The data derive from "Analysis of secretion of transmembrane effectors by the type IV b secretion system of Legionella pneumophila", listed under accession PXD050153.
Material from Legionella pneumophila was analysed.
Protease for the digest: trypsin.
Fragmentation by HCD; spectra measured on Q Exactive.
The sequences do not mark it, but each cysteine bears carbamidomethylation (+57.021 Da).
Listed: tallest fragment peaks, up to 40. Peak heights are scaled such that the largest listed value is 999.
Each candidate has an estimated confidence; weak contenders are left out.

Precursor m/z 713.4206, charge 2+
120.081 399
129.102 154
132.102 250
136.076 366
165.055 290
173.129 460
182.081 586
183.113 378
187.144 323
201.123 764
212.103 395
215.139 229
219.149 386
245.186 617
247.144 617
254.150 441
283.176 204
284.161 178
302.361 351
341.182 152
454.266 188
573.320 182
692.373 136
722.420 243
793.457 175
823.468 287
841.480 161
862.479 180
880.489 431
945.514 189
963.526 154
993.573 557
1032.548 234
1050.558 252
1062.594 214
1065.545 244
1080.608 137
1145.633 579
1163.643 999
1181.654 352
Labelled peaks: 132.10 y1 +L | 245.19 y2 +I | 841.48 y8 | 201.12 b2 +IS | 722.42 b7 | 823.47 b8 +T | 880.49 b9 +G | 993.57 b10 +L | 1080.61 b11 +S | 1181.65 b12 +T | 183.11 b2-H2O | 254.15 b3-H2O | 454.27 b5-H2O | 862.48 b9-H2O | 1062.59 b11-H2O | 1163.64 b12-H2O | 173.13 a2 | 187.14 internal-TI-CO | 215.14 internal-TI
Putative IDs:
1. ISATVIHTGLSTIL (99%)
PTMs: none
Elemental formula: C64H112N16O20
Calculated monoisotopic mass: 1424.8239 Da
Precursor mass error: +1.9 ppm
Explained intensity: 54%
Precursor neutral mass: 1424.827 Da
Peptide ends: one end was not made by the enzyme
Order not fixed by the main ion series: I1-S2, A3-I6